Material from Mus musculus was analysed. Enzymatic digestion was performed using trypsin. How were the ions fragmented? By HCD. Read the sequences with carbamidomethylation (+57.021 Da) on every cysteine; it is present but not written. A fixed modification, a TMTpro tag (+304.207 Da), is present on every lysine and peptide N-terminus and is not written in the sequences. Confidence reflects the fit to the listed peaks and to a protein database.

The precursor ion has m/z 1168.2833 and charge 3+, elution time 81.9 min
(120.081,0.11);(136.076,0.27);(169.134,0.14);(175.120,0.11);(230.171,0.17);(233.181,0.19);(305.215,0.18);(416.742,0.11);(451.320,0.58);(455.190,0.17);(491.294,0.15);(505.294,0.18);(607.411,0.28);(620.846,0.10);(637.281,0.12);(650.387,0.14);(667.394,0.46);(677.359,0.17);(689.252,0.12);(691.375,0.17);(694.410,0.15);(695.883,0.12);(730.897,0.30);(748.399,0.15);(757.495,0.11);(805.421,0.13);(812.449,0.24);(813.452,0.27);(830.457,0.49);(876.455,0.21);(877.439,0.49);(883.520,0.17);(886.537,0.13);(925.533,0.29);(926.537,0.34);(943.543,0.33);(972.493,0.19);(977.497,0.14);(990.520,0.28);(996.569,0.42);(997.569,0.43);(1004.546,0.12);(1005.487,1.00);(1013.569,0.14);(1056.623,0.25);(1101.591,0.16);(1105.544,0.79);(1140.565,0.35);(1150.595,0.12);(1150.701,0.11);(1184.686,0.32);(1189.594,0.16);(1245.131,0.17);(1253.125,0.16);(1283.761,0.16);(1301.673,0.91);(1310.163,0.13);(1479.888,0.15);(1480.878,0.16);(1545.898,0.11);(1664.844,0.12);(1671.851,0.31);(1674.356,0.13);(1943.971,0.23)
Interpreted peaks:
451.320 → y1
667.394 → y3
830.457 → y4
943.543 → y5
1056.623 → y6
1184.686 → y7
1283.761 → y8
1479.888 → y10
1101.591 → y17++
505.294 → b2
691.375 → b3
877.439 → b5
990.520 → b6
1105.544 → b7
1301.673 → b9
812.449 → y4-H2O
925.533 → y5-H2O
455.190 → internal PQND
136.076 → imm(Y)
305.215 → intact tag
926.537 → y5-H2O iso1
What it could be:
1. AEWADIDPVPQNDGPNPVVQIIYSEK, probability 0.99
Precursor mass error: +0.1 ppm
Intensity explained: 46%
Backbone bonds with an ion: 14 of 25
Source protein: Protein farnesyltransferase/geranylgeranyltransferase type-1 subunit alpha (Fnta, Q61239)
Location: 70-95
Species: Mus musculus
Order not fixed by the main ion series: A1-E2, A4-D5, P8-V9, P10-N16, P17-V18, S24-E25